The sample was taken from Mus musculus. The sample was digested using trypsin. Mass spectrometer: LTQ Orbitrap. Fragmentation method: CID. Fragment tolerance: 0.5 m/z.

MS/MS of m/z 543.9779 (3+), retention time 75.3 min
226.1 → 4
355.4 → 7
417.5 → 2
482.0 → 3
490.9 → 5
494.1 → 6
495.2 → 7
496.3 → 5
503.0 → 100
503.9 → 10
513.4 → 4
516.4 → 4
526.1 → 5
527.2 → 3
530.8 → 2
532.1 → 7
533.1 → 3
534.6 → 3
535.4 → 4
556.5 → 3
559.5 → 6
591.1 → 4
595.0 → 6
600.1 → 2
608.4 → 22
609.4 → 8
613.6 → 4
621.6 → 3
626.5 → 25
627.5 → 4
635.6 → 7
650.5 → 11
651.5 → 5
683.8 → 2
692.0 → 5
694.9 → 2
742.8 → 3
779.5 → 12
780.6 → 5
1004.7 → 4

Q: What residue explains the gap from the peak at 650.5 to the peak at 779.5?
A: Spacing 129.0 -> glutamate (E), residue mass 129.0.

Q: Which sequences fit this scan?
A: QLSIALPQEFAALTK
P(correct): 99%

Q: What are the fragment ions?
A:
490.9 b9++
503.0 y9++
513.4 b5+
559.5 y10++
595.0 y11++
600.1 b11++
608.4 b6-H2O+
626.5 b6+
627.5 b6+ 13C
650.5 y6+
692.0 b13++
694.9 y13++
779.5 y7+
780.6 y7+ 13C
1004.7 y9+

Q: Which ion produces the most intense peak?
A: For m/z 503.0, the assignment is y9++: the last 9 residues (PQEFAALTK), charge 2+.

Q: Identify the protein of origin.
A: Liprin-alpha-3 (Ppfia3, P60469), residues 73 to 87.